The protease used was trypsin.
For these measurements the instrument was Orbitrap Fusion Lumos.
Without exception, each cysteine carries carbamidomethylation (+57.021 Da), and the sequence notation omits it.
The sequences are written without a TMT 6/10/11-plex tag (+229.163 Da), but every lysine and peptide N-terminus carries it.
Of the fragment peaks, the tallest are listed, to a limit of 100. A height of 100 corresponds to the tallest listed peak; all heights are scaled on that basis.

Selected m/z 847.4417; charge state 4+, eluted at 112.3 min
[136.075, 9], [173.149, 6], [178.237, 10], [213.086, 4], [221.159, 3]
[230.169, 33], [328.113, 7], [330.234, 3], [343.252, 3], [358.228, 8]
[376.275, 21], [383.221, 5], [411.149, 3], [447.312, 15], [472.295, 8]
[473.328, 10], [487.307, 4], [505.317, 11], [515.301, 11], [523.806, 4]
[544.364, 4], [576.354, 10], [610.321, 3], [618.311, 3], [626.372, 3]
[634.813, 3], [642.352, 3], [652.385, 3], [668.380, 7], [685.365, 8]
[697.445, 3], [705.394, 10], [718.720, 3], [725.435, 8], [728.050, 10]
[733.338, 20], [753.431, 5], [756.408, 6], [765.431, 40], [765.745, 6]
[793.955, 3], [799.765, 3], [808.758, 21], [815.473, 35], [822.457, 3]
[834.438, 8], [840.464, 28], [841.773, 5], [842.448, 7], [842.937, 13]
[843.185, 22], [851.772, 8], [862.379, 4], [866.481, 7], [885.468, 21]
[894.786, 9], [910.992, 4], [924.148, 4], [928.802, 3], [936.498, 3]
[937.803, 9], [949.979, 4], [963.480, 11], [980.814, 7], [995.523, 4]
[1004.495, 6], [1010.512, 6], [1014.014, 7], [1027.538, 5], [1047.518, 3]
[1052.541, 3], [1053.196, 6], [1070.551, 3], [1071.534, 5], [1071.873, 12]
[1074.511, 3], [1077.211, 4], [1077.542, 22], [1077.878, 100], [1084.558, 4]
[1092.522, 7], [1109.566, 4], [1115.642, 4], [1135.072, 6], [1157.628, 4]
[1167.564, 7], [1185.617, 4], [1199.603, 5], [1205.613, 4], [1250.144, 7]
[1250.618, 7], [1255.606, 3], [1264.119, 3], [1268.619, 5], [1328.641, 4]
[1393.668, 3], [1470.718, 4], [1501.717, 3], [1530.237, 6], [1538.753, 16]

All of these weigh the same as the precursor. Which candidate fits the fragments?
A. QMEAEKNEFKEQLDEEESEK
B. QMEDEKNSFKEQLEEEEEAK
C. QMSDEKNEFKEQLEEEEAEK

QMEDEKNSFKEQLEEEEEAK, labeled B.

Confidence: 99%
Fragment assignments: 376.275 is y1, 447.312 is y2, 576.354 is y3, 705.394 is y4, 834.438 is y5, 963.480 is y6, 1092.522 is y7, 1205.613 is y8, 1084.558 is y14^2+, 885.468 is y16^3+, 1010.512 is y19^3+, 358.228 is b1, 618.311 is b3, 733.338 is b4, 862.379 is b5, 610.321 is b6^2+, 642.352 is b10^3+, 1027.538 is b11^2+, 685.365 is b11^3+, 728.050 is b12^3+, 765.745 is b13^3+, 808.758 is b14^3+, 851.772 is b15^3+, 894.786 is b16^3+, 937.803 is b17^3+, 1470.718 is b18^2+, 980.814 is b18^3+, 1004.495 is b19^3+, 1074.511 is y7-H2O, 330.234 is a1, 842.937 is precursor-H2O^4+, 843.185 is precursor-NH3^4+, 230.169 is whole tag